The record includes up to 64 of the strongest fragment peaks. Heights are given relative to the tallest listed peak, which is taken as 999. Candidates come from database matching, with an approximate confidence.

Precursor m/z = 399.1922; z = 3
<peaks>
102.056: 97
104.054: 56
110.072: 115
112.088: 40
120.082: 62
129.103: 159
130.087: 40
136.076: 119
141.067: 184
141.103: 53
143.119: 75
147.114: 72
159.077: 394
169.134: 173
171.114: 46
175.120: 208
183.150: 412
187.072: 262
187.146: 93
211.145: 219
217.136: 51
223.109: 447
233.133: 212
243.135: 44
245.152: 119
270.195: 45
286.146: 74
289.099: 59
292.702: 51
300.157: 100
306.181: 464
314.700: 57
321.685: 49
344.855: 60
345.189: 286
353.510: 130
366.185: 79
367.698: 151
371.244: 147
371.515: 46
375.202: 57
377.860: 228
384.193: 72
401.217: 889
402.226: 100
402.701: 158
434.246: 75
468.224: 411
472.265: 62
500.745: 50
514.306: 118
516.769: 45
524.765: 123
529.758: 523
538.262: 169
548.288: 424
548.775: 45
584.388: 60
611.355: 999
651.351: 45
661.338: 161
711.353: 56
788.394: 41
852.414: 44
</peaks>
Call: M[+15.9949]LMDAETGRR - 0.99
Elemental formula: C46H82N16O17S2
Theoretical neutral mass: 1194.5485 Da
Error: +5.2 ppm
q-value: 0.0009
Source protein: Cyclic pyranopterin phosphate synthase (DEACI_0403, A0A8S0XAG3)
Protein positions: 135-144
Taxon: Acididesulfobacillus acetoxydans
Measured neutral mass: 1194.555 Da
Stretches of unproven order: A5-E6, T7-R9
Assigned peaks:
<peaks>
102.056: 97 (imm E)
104.054: 56 (imm M)
110.072: 115 (n/a)
112.088: 40 (imm R-NH3)
120.082: 62 (n/a)
129.103: 159 (n/a)
130.087: 40 (n/a)
136.076: 119 (n/a)
141.067: 184 (n/a)
141.103: 53 (n/a)
143.119: 75 (n/a)
147.114: 72 (n/a)
159.077: 394 (n/a)
169.134: 173 (n/a)
171.114: 46 (n/a)
175.120: 208 (y1+)
183.150: 412 (n/a)
187.072: 262 (n/a)
187.146: 93 (n/a)
211.145: 219 (n/a)
217.136: 51 (n/a)
223.109: 447 (n/a)
233.133: 212 (a2+)
243.135: 44 (n/a)
245.152: 119 (y4++)
270.195: 45 (n/a)
286.146: 74 (n/a)
289.099: 59 (n/a)
292.702: 51 (n/a)
300.157: 100 (n/a)
306.181: 464 (n/a)
314.700: 57 (n/a)
321.685: 49 (n/a)
344.855: 60 (n/a)
345.189: 286 (y6++)
353.510: 130 (n/a)
366.185: 79 (n/a)
367.698: 151 (n/a)
371.244: 147 (n/a)
371.515: 46 (n/a)
375.202: 57 (n/a)
377.860: 228 (p-CH4SO+++)
384.193: 72 (n/a)
401.217: 889 (n/a)
402.226: 100 (n/a)
402.701: 158 (y7++)
434.246: 75 (n/a)
468.224: 411 (y8++)
472.265: 62 (y4-NH3+)
500.745: 50 (n/a)
514.306: 118 (n/a)
516.769: 45 (n/a)
524.765: 123 (y9++)
529.758: 523 (n/a)
538.262: 169 (n/a)
548.288: 424 (n/a)
548.775: 45 (n/a)
584.388: 60 (n/a)
611.355: 999 (n/a)
651.351: 45 (n/a)
661.338: 161 (n/a)
711.353: 56 (n/a)
788.394: 41 (n/a)
852.414: 44 (n/a)
</peaks>

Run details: Taxonomy: Acididesulfobacillus acetoxydans. Protease: trypsin. The mass spectrometer used was Orbitrap Exploris 480, with HCD as the fragmentation method.